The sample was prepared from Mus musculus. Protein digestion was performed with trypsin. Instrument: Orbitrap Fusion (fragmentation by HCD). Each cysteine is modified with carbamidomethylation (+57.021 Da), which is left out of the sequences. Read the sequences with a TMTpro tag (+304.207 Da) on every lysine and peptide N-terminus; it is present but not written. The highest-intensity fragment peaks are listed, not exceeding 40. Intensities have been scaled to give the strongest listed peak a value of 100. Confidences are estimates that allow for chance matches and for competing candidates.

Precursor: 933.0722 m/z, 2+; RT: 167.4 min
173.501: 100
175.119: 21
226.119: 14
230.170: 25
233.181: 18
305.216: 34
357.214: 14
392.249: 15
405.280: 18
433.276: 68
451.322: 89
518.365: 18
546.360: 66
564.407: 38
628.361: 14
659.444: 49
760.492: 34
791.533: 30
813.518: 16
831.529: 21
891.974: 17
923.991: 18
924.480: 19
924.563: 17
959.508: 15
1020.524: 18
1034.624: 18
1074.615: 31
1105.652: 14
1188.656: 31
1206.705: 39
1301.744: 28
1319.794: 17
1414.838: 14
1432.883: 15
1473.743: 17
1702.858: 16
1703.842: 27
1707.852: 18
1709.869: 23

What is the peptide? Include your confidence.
{"QIITAQDNIIK": "99%"}

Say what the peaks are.
cleaved tag 305.216, a(1) 405.280, b(1) 433.276, y(1) 451.322, a(2) 518.365, b(2) 546.360, y(2) 564.407, b(3) 659.444, b(4) 760.492, y(4) 791.533, b(5)-H2O 813.518, b(5) 831.529, precursor-NH3^2 924.563, y(6) 1034.624, b(7) 1074.615, y(7) 1105.652, b(8) 1188.656, y(8) 1206.705, b(9) 1301.744, y(9) 1319.794, b(10) 1414.838, y(10) 1432.883

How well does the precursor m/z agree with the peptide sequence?
The m/z calculates to 933.0712, so the error is +1.0 ppm.

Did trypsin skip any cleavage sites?
No missed sites.